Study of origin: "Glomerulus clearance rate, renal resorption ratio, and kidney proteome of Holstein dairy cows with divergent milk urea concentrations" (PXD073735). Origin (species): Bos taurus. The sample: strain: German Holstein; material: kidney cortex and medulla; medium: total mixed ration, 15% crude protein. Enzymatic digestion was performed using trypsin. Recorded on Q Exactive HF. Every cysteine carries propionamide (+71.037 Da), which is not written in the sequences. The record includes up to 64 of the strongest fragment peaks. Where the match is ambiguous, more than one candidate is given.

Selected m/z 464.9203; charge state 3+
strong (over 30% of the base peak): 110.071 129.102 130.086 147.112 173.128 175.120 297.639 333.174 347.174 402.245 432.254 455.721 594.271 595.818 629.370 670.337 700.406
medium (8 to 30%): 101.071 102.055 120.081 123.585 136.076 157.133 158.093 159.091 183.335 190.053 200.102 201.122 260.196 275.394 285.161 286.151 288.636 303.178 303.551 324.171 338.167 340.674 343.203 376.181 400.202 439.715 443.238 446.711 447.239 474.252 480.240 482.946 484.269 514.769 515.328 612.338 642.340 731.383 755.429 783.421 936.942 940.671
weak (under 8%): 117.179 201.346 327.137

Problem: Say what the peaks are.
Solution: 175.120 [y1], 303.178 [y2], 402.245 [y3], 515.328 [y4], 629.370 [y5], 700.406 [y6], 286.151 [b2], 480.240 [b4], 594.271 [b5], 297.639 [b5^2+], 347.174 [b6^2+], 439.715 [b8^2+], 158.093 [y1-17], 612.338 [y5-17], 288.636 [b5-18^2+], 338.167 [b6-18^2+], 102.055 [a1], 101.071 [imm Q], 110.071 [imm H]

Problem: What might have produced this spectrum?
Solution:
1) ERHGNVANLVQR: firm, 99%

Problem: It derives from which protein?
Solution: CD2 associated protein (CD2AP, A0A3Q1ME19), residues 202 to 213.

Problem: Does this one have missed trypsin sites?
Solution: 1, after R2.

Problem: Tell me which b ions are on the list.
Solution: b2, b4, b5, b6 and b8.

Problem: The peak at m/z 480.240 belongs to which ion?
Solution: For m/z 480.240, the assignment is b4: the first 4 residues (ERHG), charge 1+.